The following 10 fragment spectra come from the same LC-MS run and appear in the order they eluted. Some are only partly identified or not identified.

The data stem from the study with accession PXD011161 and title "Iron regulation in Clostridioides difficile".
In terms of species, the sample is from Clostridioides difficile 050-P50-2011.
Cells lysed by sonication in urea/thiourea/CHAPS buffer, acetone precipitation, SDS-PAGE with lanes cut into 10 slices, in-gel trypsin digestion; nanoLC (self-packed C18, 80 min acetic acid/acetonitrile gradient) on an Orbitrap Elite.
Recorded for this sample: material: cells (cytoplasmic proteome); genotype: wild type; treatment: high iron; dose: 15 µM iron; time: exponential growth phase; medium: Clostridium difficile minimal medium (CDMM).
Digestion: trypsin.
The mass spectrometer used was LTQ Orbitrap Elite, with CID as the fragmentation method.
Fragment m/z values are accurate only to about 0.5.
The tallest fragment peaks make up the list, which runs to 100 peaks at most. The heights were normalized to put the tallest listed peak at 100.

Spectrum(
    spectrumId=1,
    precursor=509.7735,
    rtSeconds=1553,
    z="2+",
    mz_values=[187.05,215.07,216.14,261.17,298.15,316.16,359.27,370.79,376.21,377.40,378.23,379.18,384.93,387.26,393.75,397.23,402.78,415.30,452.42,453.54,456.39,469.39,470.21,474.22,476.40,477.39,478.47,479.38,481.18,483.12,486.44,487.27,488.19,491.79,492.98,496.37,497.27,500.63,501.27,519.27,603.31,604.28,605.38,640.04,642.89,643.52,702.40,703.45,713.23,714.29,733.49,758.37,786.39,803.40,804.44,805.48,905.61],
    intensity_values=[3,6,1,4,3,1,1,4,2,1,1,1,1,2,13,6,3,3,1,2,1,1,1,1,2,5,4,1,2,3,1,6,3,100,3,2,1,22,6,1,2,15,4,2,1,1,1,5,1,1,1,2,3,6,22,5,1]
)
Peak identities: 215.07 = b2, 261.17 = y2, 298.15 = b3-H2O, 376.21 = y3, 393.75 = y7-H2O^2, 397.23 = b4-H2O, 402.78 = y7^2, 415.30 = b4, 487.27 = y4-H2O, 496.37 = b5-H2O, 500.63 = prec-H2O^2, 604.28 = y5, 605.38 = y5 isotope, 703.45 = y6, 758.37 = b7, 786.39 = y7-H2O, 804.44 = y7, 805.48 = y7 isotope
Proposed peptides:
1. LTTVVQ(deam)DNK (confidence 95%)
Monoisotopic mass: 1017.5342 Da | Bonds covered: 5 of 8 | Measured neutral mass: 1017.532 Da

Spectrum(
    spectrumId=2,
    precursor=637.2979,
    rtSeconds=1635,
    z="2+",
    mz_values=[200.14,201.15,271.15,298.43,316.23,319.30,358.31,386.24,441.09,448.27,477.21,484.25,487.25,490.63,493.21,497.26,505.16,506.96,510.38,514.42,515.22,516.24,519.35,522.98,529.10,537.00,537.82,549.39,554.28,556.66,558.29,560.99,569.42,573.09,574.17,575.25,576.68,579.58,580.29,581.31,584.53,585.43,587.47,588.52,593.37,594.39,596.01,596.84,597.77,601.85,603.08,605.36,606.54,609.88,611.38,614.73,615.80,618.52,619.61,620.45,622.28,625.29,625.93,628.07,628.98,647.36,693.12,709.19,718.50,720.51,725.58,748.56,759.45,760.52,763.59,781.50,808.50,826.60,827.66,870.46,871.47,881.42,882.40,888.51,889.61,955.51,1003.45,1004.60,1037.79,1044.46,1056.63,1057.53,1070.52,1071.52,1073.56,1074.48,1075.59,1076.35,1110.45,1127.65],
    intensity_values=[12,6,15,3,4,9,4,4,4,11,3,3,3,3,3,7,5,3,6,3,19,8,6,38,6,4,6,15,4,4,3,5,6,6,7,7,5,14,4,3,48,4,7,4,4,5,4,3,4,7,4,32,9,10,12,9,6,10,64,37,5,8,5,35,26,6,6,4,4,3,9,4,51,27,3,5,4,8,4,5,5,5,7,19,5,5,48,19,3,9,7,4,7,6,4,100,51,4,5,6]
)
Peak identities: 200.14 = b2, 271.15 = b3, 319.30 = y3, 358.31 = a4, 386.24 = b4, 448.27 = y4, 487.25 = a5, 497.26 = b5-H2O, 515.22 = b5, 516.24 = b5 isotope, 549.39 = y5, 594.39 = b6-H2O, 628.07 = prec-H2O^2, 759.45 = y7, 760.52 = y7 isotope, 808.50 = b8-H2O, 870.46 = y8-H2O, 888.51 = y8, 889.61 = y8 isotope, 955.51 = b9, 1003.45 = y9, 1004.60 = y9 isotope, 1070.52 = b10, 1074.48 = y10, 1075.59 = y10 isotope, 1127.65 = b11
Proposed peptides:
1. AQAN(deam)EPLTEDGK (confidence 99%)
Monoisotopic mass: 1272.5834 Da | Bonds covered: 9 of 11 | Organism: Clostridioides difficile | Measured neutral mass: 1272.581 Da

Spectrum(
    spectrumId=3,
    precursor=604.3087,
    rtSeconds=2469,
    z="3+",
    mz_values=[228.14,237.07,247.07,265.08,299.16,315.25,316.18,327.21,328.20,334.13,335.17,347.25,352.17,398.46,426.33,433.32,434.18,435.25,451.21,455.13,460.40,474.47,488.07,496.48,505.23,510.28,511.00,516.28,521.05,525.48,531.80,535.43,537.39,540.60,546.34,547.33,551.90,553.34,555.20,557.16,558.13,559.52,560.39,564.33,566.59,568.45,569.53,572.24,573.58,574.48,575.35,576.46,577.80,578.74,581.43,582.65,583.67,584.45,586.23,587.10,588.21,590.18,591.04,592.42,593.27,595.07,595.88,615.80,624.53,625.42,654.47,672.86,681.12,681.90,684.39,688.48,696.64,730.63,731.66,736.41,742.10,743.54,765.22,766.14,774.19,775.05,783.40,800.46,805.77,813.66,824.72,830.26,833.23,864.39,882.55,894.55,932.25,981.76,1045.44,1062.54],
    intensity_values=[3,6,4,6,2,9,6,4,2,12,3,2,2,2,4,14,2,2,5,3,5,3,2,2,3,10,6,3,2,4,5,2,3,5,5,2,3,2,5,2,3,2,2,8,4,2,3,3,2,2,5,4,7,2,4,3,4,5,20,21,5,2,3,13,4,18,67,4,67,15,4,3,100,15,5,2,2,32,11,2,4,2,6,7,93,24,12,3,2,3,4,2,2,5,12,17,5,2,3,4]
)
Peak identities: 237.07 = a2, 265.08 = b2, 334.13 = b3-H2O, 347.25 = y3, 352.17 = b3, 451.21 = b4, 460.40 = y4, 564.33 = b5, 587.10 = y10-H2O^2, 595.88 = y10^2, 624.53 = y11^2, 681.12 = y12^2, 730.63 = y13^2, 774.19 = y14^2, 864.39 = b8, 1062.54 = y9
Proposed peptides:
1. M(diox)TSVIGQDNHHVLLSK (confidence 90%)
Monoisotopic mass: 1809.9043 Da | Bonds covered: 9 of 15 | Measured neutral mass: 1809.904 Da

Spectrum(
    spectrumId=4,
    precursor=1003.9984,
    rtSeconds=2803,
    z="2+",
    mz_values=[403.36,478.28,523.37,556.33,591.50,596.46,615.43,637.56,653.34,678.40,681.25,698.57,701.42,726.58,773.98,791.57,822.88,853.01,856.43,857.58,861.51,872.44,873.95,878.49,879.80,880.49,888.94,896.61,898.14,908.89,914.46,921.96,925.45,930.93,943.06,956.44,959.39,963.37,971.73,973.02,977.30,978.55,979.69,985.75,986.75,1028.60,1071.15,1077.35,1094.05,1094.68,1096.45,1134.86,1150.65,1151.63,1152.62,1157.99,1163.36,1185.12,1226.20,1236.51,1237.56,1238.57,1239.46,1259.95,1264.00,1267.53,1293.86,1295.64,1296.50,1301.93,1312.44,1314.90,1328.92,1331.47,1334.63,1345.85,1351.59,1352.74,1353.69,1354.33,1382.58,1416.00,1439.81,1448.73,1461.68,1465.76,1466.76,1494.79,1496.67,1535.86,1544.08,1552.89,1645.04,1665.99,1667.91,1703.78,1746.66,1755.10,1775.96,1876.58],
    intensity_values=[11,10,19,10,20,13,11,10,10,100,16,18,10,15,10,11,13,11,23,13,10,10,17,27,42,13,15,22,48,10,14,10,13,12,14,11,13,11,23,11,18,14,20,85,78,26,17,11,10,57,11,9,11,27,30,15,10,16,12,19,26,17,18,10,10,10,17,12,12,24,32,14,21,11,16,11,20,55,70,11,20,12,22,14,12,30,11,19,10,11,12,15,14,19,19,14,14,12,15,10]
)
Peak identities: 478.28 = y4, 591.50 = y5, 678.40 = y6, 791.57 = y7, 856.43 = b8, 857.58 = b8 isotope, 861.51 = y8-NH3, 878.49 = y8, 896.61 = b9-NH3, 898.14 = y17^2, 979.69 = y9, 1028.60 = b10, 1094.68 = y10, 1151.63 = y11, 1352.74 = y13, 1448.73 = y14-NH3, 1465.76 = y14, 1466.76 = y14 isotope, 1552.89 = y15, 1645.04 = b16
Proposed peptides:
1. LVQNSINSGN(deam)TSISLDESK (confidence 90%)
2. LVQNSIN(deam)SGNTSISLDESK (confidence 5%)
Monoisotopic mass: 2005.9804 Da | Bonds covered: 13 of 18 | Measured neutral mass: 2005.982 Da

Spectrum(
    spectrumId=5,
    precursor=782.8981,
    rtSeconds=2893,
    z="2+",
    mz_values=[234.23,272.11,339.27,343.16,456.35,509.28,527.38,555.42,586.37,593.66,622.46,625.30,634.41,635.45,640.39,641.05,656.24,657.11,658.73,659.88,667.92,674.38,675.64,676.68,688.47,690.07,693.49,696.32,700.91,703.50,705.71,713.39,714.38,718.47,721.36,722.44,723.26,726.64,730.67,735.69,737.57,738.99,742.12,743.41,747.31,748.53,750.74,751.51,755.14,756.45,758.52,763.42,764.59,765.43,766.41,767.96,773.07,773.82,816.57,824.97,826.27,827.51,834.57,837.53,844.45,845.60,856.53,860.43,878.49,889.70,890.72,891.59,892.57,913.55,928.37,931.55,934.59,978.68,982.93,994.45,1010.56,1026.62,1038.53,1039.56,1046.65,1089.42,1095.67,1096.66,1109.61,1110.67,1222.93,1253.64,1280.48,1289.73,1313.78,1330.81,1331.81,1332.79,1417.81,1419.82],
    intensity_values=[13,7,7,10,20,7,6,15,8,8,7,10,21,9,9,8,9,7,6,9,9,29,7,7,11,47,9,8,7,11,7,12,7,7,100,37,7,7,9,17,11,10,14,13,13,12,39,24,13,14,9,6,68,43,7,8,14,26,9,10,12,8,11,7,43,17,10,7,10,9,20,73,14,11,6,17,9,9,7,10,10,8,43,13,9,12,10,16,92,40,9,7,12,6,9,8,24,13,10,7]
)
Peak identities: 234.23 = y2, 343.16 = b4, 456.35 = b5, 509.28 = b6-H2O, 527.38 = b6, 555.42 = y11^2, 634.41 = y6, 635.45 = y6 isotope, 640.39 = y13^2, 674.38 = b7, 690.07 = y14^2, 713.39 = b8-H2O, 721.36 = y7, 722.44 = y7 isotope, 773.82 = prec-H2O^2, 834.57 = y8, 844.45 = b9, 845.60 = b9 isotope, 891.59 = y9, 892.57 = y9 isotope, 913.55 = b10-H2O, 931.55 = b10, 1038.53 = y10, 1039.56 = y10 isotope, 1109.61 = y11, 1110.67 = y11 isotope, 1313.78 = b14-H2O, 1331.81 = b14, 1332.79 = b14 isotope
Proposed peptides:
1. ADVGIAM(ox)GISGTE(me)VSK (confidence 85%)
2. something unlisted (confidence 15%)
Monoisotopic mass: 1563.7814 Da | Bonds covered: 10 of 15 | Measured neutral mass: 1563.782 Da

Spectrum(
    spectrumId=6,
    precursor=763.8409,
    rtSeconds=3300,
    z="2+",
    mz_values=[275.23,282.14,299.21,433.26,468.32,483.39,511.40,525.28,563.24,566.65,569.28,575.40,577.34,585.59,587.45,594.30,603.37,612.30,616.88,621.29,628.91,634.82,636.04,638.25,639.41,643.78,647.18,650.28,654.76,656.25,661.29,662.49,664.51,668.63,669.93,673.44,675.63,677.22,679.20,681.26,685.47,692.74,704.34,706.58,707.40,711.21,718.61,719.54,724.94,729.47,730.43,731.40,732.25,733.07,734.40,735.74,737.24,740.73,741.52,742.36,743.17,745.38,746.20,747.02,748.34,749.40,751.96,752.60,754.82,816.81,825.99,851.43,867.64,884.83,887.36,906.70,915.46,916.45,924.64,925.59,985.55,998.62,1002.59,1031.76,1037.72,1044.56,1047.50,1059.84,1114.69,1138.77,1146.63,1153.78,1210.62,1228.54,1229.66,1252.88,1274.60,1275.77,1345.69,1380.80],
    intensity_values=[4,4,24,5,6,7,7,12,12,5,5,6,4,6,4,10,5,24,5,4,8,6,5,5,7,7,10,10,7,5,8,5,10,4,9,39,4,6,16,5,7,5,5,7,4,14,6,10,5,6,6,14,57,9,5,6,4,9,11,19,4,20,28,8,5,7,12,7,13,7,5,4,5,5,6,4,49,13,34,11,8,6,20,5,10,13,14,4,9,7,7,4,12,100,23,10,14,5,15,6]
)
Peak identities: 282.14 = b3-NH3, 299.21 = b3, 468.32 = y4, 483.39 = b5, 525.28 = y5, 594.30 = b6-H2O, 612.30 = b6, 711.21 = y7, 731.40 = a7, 742.36 = b7-NH3, 743.17 = b7-NH3 isotope, 754.82 = prec-H2O^2, 915.46 = y9, 916.45 = y9 isotope, 985.55 = b10-NH3, 1002.59 = b10, 1044.56 = y10, 1146.63 = b12, 1210.62 = y12-H2O, 1228.54 = y12, 1229.66 = y12 isotope, 1274.60 = b13, 1275.77 = b13 isotope, 1345.69 = b14
Proposed peptides:
1. NALPSEFGGEGSQAY (confidence 99%)
Monoisotopic mass: 1525.6685 Da | Bonds covered: 9 of 14 | Organism: Clostridioides difficile | Measured neutral mass: 1525.667 Da

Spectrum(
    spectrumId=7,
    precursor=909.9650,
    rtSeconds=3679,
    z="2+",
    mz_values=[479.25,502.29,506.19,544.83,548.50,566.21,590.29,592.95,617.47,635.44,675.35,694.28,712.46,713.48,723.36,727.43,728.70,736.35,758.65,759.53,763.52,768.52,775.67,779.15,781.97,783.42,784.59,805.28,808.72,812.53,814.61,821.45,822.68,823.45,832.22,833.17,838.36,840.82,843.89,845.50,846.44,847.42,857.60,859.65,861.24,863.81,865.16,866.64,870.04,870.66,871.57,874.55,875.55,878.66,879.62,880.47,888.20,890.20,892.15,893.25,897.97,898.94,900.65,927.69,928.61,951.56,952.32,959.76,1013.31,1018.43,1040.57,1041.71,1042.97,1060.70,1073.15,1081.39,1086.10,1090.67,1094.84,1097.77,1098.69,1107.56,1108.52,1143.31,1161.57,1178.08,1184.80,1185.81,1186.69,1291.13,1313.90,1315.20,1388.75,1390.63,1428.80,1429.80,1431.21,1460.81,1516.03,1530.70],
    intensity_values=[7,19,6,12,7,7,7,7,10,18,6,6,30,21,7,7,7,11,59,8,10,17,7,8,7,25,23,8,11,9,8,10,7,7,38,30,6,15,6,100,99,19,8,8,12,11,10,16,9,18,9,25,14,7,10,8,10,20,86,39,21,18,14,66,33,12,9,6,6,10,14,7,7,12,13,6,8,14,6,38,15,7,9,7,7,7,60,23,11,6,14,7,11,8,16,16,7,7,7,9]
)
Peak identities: 502.29 = y6, 506.19 = b5, 592.95 = y14^2, 617.47 = b6-H2O, 635.44 = b6, 712.46 = y8, 758.65 = y17^2, 783.42 = y9, 832.22 = y18^2, 870.66 = y10, 871.57 = y10 isotope, 874.55 = b9-H2O, 927.69 = y11, 928.61 = y11 isotope, 1018.43 = b11-H2O, 1040.57 = y12, 1041.71 = y12 isotope, 1090.67 = b12-NH3, 1097.77 = y13, 1098.69 = y13 isotope, 1107.56 = b12, 1184.80 = y14, 1185.81 = y14 isotope, 1313.90 = y15, 1388.75 = b15, 1428.80 = y16, 1429.80 = y16 isotope, 1516.03 = y17, 1530.70 = b17
Proposed peptides:
1. GVFSN(deam)ESGLGSAPIAAAAAK (confidence 98%)
Monoisotopic mass: 1817.9159 Da | Bonds covered: 14 of 19 | Measured neutral mass: 1817.915 Da

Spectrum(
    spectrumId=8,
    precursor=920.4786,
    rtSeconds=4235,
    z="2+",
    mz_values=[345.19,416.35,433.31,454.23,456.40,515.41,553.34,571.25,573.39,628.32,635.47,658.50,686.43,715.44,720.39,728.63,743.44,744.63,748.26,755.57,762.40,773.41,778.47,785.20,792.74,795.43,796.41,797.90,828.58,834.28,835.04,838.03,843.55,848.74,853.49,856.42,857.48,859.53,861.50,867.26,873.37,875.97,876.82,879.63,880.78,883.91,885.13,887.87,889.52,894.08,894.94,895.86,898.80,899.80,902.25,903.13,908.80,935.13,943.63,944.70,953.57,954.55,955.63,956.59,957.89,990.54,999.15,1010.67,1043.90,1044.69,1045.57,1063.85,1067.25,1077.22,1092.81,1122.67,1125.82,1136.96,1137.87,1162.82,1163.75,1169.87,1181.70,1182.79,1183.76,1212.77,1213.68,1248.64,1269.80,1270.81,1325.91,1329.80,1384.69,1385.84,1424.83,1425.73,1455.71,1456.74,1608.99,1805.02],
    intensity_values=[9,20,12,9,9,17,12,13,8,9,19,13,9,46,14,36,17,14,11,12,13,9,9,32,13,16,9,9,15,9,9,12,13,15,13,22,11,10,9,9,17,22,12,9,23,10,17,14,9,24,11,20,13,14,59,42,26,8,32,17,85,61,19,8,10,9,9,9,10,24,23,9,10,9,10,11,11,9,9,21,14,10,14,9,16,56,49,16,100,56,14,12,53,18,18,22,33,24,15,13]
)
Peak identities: 345.19 = y3, 416.35 = y4, 456.40 = b5, 515.41 = y5, 553.34 = b6-H2O, 571.25 = b6, 628.32 = b7, 635.47 = y13^2, 658.50 = y6, 715.44 = y7, 728.63 = y15^2, 778.47 = b9-H2O, 785.20 = y16^2, 828.58 = y8, 943.63 = y9, 944.70 = y9 isotope, 1044.69 = y10, 1212.77 = y12, 1213.68 = y12 isotope, 1269.80 = y13, 1270.81 = y13 isotope, 1384.69 = y14, 1385.84 = y14 isotope, 1424.83 = b15, 1455.71 = y15, 1456.74 = y15 isotope, 1608.99 = b17
Proposed peptides:
1. GDVIADGPATDLGE(me)VALGR (confidence 90%)
Monoisotopic mass: 1838.9374 Da | Bonds covered: 14 of 18 | Organism: Clostridioides difficile | Measured neutral mass: 1838.943 Da

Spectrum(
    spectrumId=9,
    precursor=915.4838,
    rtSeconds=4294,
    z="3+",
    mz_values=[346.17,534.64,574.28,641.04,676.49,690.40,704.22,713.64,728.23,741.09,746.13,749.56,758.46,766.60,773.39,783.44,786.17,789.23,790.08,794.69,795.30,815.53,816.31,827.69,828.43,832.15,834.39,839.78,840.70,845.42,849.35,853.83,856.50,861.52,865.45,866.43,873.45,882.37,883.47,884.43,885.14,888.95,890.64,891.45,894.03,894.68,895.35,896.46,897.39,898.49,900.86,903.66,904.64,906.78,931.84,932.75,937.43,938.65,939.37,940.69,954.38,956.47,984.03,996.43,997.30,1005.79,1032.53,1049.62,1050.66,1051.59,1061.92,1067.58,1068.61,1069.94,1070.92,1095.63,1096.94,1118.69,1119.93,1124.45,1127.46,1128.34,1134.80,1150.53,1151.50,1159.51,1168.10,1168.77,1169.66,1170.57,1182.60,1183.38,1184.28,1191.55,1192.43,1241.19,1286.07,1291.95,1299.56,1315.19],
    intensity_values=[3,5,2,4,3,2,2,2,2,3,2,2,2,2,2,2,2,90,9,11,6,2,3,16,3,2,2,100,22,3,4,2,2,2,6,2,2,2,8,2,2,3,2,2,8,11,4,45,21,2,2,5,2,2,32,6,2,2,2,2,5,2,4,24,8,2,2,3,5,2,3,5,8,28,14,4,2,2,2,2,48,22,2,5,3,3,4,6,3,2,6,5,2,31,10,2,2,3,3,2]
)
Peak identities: 641.04 = y12^2, 676.49 = y13^2, 789.23 = y15^2, 794.69 = y22^3, 827.69 = y23^3, 839.78 = y16^2, 865.45 = b7-H2O, 866.43 = b7-H2O isotope, 883.47 = b7, 884.43 = b7 isotope, 931.84 = y18^2, 954.38 = b8, 996.43 = y19^2, 1067.58 = b9, 1069.94 = y20^2, 1127.46 = y21^2, 1191.55 = y22^2
Proposed peptides:
1. M(diox)TVQDM(ox)EAITPQALVNIRPVSAAIK (confidence 80%)
2. something unlisted (confidence 20%)
Measured neutral mass: 2743.430 Da

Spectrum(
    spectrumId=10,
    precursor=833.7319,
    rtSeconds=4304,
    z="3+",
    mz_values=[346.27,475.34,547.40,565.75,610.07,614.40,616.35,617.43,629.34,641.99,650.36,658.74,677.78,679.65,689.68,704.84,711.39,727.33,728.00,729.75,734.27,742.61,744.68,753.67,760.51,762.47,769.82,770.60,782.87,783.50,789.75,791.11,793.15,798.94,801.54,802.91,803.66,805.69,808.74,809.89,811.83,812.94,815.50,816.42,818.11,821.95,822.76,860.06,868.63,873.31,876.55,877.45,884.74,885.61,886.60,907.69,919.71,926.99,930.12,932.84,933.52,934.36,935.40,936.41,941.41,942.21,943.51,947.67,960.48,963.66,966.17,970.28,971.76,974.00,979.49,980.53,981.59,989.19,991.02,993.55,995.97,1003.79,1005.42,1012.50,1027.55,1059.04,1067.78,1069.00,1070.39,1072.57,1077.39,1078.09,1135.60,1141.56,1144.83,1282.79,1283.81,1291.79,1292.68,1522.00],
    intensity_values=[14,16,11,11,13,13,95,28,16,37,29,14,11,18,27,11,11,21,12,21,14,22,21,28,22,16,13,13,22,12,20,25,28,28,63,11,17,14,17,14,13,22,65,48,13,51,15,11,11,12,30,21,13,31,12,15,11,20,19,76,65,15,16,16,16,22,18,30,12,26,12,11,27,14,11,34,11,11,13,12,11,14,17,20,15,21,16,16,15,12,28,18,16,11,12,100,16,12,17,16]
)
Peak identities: 346.27 = y3, 475.34 = y4, 689.68 = y6, 760.51 = y7, 793.15 = y14^2, 815.50 = a8, 971.76 = y18^2, 980.53 = y9, 981.59 = y9 isotope, 1291.79 = b12
Proposed peptides:
1. VNDEVANTATFENIGYATLEGNR as its M+1 isotope (confidence 55%)
2. something unlisted (confidence 45%)
Measured neutral mass: 2498.174 Da (M+1 peak)